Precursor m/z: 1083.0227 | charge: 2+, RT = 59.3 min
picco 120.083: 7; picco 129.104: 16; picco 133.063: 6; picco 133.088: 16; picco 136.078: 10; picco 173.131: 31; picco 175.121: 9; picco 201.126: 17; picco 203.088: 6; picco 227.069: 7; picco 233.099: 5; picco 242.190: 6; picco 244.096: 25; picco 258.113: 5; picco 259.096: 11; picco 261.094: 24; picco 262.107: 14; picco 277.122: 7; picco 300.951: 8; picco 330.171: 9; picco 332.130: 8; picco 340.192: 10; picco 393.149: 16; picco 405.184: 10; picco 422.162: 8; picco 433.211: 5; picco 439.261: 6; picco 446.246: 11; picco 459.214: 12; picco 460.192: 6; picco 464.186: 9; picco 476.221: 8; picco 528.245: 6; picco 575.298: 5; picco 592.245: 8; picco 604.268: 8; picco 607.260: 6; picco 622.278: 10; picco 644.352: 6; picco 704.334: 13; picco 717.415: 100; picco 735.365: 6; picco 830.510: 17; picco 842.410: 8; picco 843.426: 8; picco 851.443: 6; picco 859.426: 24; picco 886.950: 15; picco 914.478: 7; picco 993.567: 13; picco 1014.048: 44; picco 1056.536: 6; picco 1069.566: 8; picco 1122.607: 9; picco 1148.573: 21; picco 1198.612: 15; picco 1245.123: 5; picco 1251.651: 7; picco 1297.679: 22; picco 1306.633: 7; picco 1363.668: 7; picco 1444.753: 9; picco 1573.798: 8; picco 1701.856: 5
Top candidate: IKESTGNEPLEVFEQAMEN - 99%
Formula: C92H145N23O35S; Intensity explained: 31%; Backbone bonds with an ion: 11 of 18; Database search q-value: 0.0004; Organism: Leuconostoc gelidum; Precursor neutral mass: 2164.031 Da; Order taken from the database: I1-K2, E3-E8, P9-L10
Fragment ions:
120.083,imm. F
133.063,y1
242.190,b2
244.096,y2-H2O
262.107,y2
332.130,AME internal
340.192,EPL internal
393.149,y3
405.184,FEQ internal
439.261,PLEV internal
460.192,EQAM internal
464.186,y4
476.221,FEQA internal
592.245,y5
859.426,b8
886.950,b16(2+)
1069.566,b10
1198.612,b11
1297.679,b12
1444.753,b13
1573.798,b14
1701.856,b15

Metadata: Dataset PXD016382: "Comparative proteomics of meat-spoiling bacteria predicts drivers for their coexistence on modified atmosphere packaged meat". The sample: material: bacterial cells; medium: meat simulation medium; time: exponential growth phase. Protein cleavage by trypsin. Setup: Q Exactive HF-X, HCD.